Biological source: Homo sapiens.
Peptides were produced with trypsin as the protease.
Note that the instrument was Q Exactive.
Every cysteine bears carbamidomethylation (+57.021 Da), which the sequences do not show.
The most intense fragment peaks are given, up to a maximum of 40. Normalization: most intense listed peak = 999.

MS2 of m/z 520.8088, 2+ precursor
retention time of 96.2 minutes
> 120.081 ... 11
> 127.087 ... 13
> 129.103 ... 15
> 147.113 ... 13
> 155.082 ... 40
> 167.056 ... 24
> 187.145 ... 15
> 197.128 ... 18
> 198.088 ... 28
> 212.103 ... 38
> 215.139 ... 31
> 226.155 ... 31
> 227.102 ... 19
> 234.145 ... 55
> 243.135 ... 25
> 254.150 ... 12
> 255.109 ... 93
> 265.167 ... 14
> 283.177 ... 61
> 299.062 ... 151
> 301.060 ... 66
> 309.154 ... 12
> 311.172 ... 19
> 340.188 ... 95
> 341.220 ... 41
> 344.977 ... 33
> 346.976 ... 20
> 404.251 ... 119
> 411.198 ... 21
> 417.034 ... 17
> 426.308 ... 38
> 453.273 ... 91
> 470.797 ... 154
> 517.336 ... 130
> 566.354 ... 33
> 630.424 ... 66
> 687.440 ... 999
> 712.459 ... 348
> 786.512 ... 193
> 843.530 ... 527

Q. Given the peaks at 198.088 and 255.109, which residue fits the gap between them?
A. Gap of 57.021 observed, consistent with residue mass 57.021 for glycine (G).

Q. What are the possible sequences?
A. [Carbamyl]-GPGVGLLGISK
Conf.: good
Lower-ranked matches: none close

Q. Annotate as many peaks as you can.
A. {"127.087": "int PG-CO", "129.103": "y1-H2O+", "147.113": "y1+", "155.082": "int PG", "198.088": "b2+", "234.145": "y2+", "254.150": "int PGV", "255.109": "b3+", "311.172": "int PGVG", "341.220": "int GLLG", "404.251": "y4+", "411.198": "b5+", "470.797": "y10++", "517.336": "y5+", "630.424": "y6+", "687.440": "y7+", "786.512": "y8+", "843.530": "y9+"}

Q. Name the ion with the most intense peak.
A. The peak at m/z 687.440 comes from y7+, that is, the last 7 residues (GLLGISK), charge 1+.

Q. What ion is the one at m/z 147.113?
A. The annotation at m/z 147.113 is y1+, which stands for the last residue (K), charge 1+.